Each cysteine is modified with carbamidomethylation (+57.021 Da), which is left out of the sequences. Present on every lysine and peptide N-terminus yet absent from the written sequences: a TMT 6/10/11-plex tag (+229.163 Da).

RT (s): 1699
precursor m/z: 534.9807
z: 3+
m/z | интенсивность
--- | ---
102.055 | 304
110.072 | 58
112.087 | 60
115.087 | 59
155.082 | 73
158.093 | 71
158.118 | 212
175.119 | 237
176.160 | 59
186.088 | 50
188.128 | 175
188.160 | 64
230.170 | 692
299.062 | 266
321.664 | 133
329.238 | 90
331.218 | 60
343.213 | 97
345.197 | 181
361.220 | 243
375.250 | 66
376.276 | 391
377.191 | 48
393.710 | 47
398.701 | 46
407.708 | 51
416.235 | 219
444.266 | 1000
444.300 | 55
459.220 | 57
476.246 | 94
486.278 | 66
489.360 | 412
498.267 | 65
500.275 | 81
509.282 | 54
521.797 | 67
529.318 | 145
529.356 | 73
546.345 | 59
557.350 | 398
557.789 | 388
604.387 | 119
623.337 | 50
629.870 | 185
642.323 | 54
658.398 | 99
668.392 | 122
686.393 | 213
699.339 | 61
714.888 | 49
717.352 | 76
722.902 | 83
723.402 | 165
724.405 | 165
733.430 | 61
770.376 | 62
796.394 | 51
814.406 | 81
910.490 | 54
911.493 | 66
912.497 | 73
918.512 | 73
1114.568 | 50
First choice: DALRGQEDLK, 0.99
Monoisotopic mass: 1601.9143 Da
Intensity explained: 39%
Cleavages seen: 8 of 9
Observed mass: 1601.920 Da
Peptide ends: one end was not made by the enzyme
Matched peaks: Imm-E (102.055) | Imm-R-NH3 (112.087) | cleaved tag (230.170) | b4 2+ (343.213) | b1 (345.197) | y1 (376.276) | b2 (416.235) | y2 (489.360) | b7 2+ (500.275) | b3 (529.318) | b8 2+ (557.789) | y3 (604.387) | y9 2+ (629.870) | b4-NH3 (668.392) | y4 (733.430) | y6 (918.512) | b8 (1114.568)

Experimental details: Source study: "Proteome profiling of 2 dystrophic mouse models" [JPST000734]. This sample is of Mus musculus origin. Sample conditions: strain: C57BL/6 background; material: tibialis anterior muscle; health: mixed: healthy and Duchenne muscular dystrophy models; time: 16 weeks of age; multiplexed genotypes: wild type, mdx, mdx52 (3 mice each); fraction: IEF fraction 47. Proteolysis: trypsin. Instrument = Q Exactive; fragmentation = HCD.